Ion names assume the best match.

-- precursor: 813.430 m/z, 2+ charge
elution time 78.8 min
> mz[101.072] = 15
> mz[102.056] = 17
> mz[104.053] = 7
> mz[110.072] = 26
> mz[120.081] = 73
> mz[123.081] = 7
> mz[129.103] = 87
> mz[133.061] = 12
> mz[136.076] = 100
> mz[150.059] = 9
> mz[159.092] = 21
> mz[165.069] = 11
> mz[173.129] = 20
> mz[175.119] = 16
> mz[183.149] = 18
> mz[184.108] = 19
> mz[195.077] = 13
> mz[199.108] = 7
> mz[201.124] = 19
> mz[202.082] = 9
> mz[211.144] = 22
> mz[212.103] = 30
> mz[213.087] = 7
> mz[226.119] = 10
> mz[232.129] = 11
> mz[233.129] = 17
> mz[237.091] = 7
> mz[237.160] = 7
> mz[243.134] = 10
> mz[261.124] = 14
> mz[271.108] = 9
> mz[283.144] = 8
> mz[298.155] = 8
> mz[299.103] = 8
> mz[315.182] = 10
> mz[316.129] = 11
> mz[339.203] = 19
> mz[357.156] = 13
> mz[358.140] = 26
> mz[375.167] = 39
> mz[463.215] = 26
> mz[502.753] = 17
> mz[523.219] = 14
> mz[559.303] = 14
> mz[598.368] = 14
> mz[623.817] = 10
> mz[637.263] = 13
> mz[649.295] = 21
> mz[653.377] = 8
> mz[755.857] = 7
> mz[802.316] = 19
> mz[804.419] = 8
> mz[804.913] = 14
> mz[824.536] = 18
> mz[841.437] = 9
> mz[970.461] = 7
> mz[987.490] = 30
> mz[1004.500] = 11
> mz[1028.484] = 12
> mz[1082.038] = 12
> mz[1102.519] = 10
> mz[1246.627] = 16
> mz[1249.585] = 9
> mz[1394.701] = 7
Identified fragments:
175.119  y(1)
598.368  y(5)
824.536  y(7)
802.316  b(7)
1028.484  b(9)
804.419  precursor-H2O++
804.913  precursor-NH3++
102.056  immonium E
104.053  immonium M
Call: [Acetyl]-GNRGMEDLIPLVNR
How sure: uncertain, 60%
Precursor neutral mass: 1624.845 Da

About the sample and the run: The sample is from Mus musculus. Conditions of this sample: material: brain; strain: C57BL/KS; genotype: Lepr db/+; health: lean control; time: age 15 weeks. The samples were not digested with a protease. The fragments were produced by HCD.